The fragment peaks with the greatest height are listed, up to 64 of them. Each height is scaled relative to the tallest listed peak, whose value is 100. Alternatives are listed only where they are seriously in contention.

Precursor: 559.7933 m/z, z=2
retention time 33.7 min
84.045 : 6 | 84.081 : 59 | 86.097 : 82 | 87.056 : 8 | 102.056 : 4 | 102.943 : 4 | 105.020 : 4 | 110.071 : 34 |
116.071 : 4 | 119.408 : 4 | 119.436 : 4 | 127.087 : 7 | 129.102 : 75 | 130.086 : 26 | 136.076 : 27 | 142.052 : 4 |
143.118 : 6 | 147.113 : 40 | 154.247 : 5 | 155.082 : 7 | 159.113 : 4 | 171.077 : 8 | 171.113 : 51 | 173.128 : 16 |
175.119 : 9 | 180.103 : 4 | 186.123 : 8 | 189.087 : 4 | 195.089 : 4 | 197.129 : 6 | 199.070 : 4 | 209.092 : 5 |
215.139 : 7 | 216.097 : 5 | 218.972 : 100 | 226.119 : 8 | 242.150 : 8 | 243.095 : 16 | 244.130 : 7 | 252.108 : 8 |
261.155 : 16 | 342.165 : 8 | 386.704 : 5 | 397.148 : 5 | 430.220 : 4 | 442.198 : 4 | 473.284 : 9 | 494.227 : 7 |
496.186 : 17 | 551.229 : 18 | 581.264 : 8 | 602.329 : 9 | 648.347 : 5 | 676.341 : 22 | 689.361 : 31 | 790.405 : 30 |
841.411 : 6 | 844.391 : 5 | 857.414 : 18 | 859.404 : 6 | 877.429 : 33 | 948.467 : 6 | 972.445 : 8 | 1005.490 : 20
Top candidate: LGASTSEAQVR 0.99
Modified residues: none; Elemental formula: C45H79N15O18; Monoisotopic mass: 1117.5728 Da; Precursor mass error: -0.6 ppm; Share of listed intensity explained: 32%; Species: Drosophila melanogaster; Residues the ladder does not order: A8-V10
Assignments:
  84.05 immonium E-H2O
  86.10 immonium L/I
  102.06 immonium E
  143.12 a2
  171.11 b2
  175.12 y1
  216.10 internal GAS
  242.15 b3
  386.70 y7-H2O²⁺
  430.22 y8-H2O²⁺
  473.28 y4
  602.33 y5
  689.36 y6
  790.41 y7
  877.43 y8
  948.47 y9
  1005.49 y10

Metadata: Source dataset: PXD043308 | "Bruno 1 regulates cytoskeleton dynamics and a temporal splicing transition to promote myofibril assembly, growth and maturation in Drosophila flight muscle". Species: Drosophila melanogaster. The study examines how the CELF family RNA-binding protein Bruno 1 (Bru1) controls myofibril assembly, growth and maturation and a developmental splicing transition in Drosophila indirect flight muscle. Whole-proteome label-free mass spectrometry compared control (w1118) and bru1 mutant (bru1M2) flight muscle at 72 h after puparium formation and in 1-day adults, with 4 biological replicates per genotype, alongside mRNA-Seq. Sample details: material: flight muscle. The peptides come from proteins digested with trypsin. Instrument: Q Exactive HF (fragmentation by HCD).